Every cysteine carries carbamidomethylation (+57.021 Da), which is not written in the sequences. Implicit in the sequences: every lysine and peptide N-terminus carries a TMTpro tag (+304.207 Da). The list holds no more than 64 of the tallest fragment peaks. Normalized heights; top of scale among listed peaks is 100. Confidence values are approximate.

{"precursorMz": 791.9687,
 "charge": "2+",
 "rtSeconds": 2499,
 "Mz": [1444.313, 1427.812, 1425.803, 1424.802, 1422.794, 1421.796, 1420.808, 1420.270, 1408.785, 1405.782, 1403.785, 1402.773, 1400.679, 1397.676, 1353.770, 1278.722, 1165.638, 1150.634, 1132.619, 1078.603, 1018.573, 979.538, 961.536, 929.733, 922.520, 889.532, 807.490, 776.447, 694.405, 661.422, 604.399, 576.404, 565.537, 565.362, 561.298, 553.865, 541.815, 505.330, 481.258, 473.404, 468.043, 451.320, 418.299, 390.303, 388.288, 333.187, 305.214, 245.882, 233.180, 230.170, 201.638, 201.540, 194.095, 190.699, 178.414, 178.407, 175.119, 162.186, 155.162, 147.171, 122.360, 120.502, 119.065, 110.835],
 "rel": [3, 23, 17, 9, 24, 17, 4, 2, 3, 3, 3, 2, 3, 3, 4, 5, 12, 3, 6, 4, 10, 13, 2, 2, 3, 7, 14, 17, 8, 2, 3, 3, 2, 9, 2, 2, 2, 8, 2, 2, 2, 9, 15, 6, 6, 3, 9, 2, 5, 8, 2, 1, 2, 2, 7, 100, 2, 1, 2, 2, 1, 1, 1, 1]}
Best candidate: LSVGDIENK
Est. probability: 99%
Mods: only the fixed ones | Formula: C57[13C]14H121N13[15N]4O22 | Explained intensity: 35% | Cleavages seen: 8 of 8 | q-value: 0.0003 | From protein: Sodium-dependent phosphate transporter 1 (SLC20A1, Q8WUM9) | Residues: 287-295
Peak labels:
whole tag	305.214
a1	390.303
b1	418.299
y1	451.320
b2	505.330
y2	565.362
a3	576.404
b3	604.399
b4	661.422
y3	694.405
b5	776.447
y4	807.490
b6	889.532
y5	922.520
y6-H2O	961.536
y6	979.538
b7	1018.573
y7	1078.603
b8	1132.619
y8	1165.638

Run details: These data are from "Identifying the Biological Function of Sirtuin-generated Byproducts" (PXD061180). This sample is of Homo sapiens origin. Conditions of this sample: strain: HCT116; material: cell lysate; extract: soluble fraction after 48-58 °C heat gradient; multiplexed treatments: water control, O-acetyl-ADP-ribose, ADP-ribose, nicotinamide, NAD, AMP (1 mM each). Digestion: trypsin. The measurements used Orbitrap Fusion Lumos as the mass spectrometer and HCD for fragmentation.